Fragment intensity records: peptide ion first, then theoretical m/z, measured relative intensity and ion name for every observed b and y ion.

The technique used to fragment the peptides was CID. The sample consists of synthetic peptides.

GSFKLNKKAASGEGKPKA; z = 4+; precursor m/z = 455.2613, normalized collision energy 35
peak 145.061 / 0.04 (b2); peak 218.150 / 0.04 (y2); peak 250.663 / 0.79 (y5 2+); peak 292.129 / 0.04 (b3); peak 315.203 / 0.53 (y3); peak 325.531 / 0.04 (b9 3+); peak 343.695 / 0.09 (y7 2+); peak 349.210 / 0.37 (b10 3+); peak 378.221 / 0.11 (b11 3+); peak 387.211 / 0.23 (y8 2+)
peak 388.227 / 0.07 (b7 2+); peak 391.231 / 0.09 (y12 3+); peak 397.228 / 0.02 (b12 3+); peak 422.730 / 0.35 (y9 2+); peak 429.246 / 0.11 (y13 3+); peak 440.242 / 0.35 (b13 3+); peak 443.298 / 0.25 (y4); peak 458.248 / 0.05 (y10 2+); peak 459.249 / 0.04 (b14 3+); peak 466.940 / 0.25 (y14 3+)
peak 487.793 / 0.11 (b9 2+); peak 500.319 / 0.39 (y5); peak 501.947 / 0.11 (b15 3+); peak 509.639 / 0.32 (y15 3+); peak 522.296 / 0.33 (y11 2+); peak 523.311 / 0.21 (b10 2+); peak 533.308 / 0.12 (b5); peak 534.298 / 0.16 (b16 3+); peak 558.661 / 0.67 (y16 3+); peak 566.827 / 0.14 (b11 2+)
peak 576.997 / 0.88 (b17 3+); peak 586.343 / 0.12 (y12 2+); peak 587.672 / 0.19 (y17 3+); peak 595.338 / 0.19 (b12 2+); peak 629.362 / 0.07 (y6); peak 643.365 / 0.07 (y13 2+); peak 647.351 / 0.09 (b6); peak 659.859 / 1.00 (b13 2+); peak 686.383 / 0.07 (y7); peak 688.370 / 0.11 (b14 2+)
peak 699.907 / 0.07 (y14 2+); peak 752.418 / 0.07 (b15 2+); peak 773.415 / 0.07 (y8); peak 775.446 / 0.14 (b7); peak 844.452 / 0.04 (y9)

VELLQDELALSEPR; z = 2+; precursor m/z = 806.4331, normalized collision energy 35
peak 229.118 / 0.04 (b2); peak 272.172 / 0.54 (y2); peak 342.202 / 0.19 (b3); peak 401.214 / 0.47 (y3); peak 455.286 / 0.12 (b4); peak 457.751 / 0.01 (y8 2+); peak 488.246 / 1.00 (y4); peak 579.293 / 0.04 (y10 2+); peak 583.345 / 0.13 (b5); peak 601.330 / 0.86 (y5)
peak 635.836 / 0.07 (y11 2+); peak 672.367 / 0.73 (y6); peak 692.378 / 0.16 (y12 2+); peak 698.372 / 0.12 (b6); peak 756.899 / 0.02 (y13 2+); peak 785.452 / 0.32 (y7); peak 827.415 / 0.08 (b7); peak 914.494 / 0.26 (y8); peak 940.499 / 0.26 (b8); peak 1011.536 / 0.49 (b9)
peak 1029.521 / 0.61 (y9); peak 1124.620 / 0.65 (b10); peak 1157.580 / 0.63 (y10); peak 1211.652 / 0.37 (b11); peak 1270.664 / 0.23 (y11); peak 1340.694 / 0.14 (b12); peak 1383.748 / 0.08 (y12)

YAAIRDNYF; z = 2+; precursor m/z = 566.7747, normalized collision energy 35
peak 166.086 / 0.13 (y1); peak 235.108 / 0.46 (b2); peak 306.145 / 0.24 (b3); peak 329.150 / 0.19 (y2); peak 402.704 / 0.05 (b7 2+); peak 419.229 / 0.15 (b4); peak 443.193 / 0.02 (y3); peak 449.725 / 0.07 (y7 2+); peak 484.235 / 0.80 (b8 2+); peak 558.219 / 0.45 (y4)
peak 575.330 / 0.15 (b5); peak 690.357 / 0.07 (b6); peak 714.321 / 0.45 (y5); peak 804.400 / 0.43 (b7); peak 827.405 / 0.32 (y6); peak 898.442 / 1.00 (y7); peak 967.463 / 0.68 (b8); peak 969.479 / 0.12 (y8)

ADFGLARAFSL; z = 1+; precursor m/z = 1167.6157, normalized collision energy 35
peak 731.383 / 0.03 (b7); peak 834.483 / 0.01 (y8); peak 981.552 / 1.00 (y9); peak 1036.521 / 0.03 (b10)

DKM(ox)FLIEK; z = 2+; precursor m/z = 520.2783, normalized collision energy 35
peak 244.129 / 0.13 (b2); peak 276.155 / 0.12 (y2); peak 389.239 / 0.13 (y3); peak 391.165 / 0.05 (b3); peak 462.765 / 1.00 (y7 2+); peak 502.324 / 0.21 (y4); peak 538.233 / 0.02 (b4); peak 649.392 / 0.40 (y5); peak 651.317 / 0.10 (b5); peak 764.401 / 0.17 (b6)
peak 796.427 / 0.62 (y6); peak 893.444 / 0.15 (b7)